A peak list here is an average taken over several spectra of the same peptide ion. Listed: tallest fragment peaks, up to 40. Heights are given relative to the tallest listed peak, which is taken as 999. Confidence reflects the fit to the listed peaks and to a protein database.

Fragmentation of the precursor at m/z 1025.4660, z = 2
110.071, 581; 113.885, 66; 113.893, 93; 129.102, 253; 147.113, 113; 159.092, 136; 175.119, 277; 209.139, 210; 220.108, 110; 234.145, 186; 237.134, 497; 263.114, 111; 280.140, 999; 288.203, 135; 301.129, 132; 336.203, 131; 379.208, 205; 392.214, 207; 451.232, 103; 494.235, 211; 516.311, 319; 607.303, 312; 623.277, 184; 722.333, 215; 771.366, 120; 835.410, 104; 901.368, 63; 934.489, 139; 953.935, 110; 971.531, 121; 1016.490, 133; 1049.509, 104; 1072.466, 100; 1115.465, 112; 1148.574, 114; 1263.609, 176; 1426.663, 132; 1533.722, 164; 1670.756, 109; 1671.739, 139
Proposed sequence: VHVDE[+43.9898]YDVDVIDSQSASK (confidence 99%)
Share of listed intensity explained: 46%; Bonds covered: 14 of 17; Protein: Alkyl hydroperoxide reductase subunit F (ahpF, P35340); Protein positions: 275-292; Taxon: Escherichia coli; Order not shown by the fragments: V1-H2, S13-Q14, S15-A16
What each peak is:
m/z 110.07: Imm-H
m/z 129.10: y1-H2O
m/z 147.11: y1
m/z 209.14: a2
m/z 234.15: y2
m/z 237.13: b2
m/z 336.20: b3
m/z 392.21: y4
m/z 451.23: b4
m/z 607.30: y6
m/z 722.33: y7
m/z 835.41: y8
m/z 934.49: y9
m/z 1049.51: y10
m/z 1148.57: y11
m/z 1263.61: y12
m/z 1426.66: y13

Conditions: The biological material was derived from Escherichia coli. MS/MS fragmentation: HCD.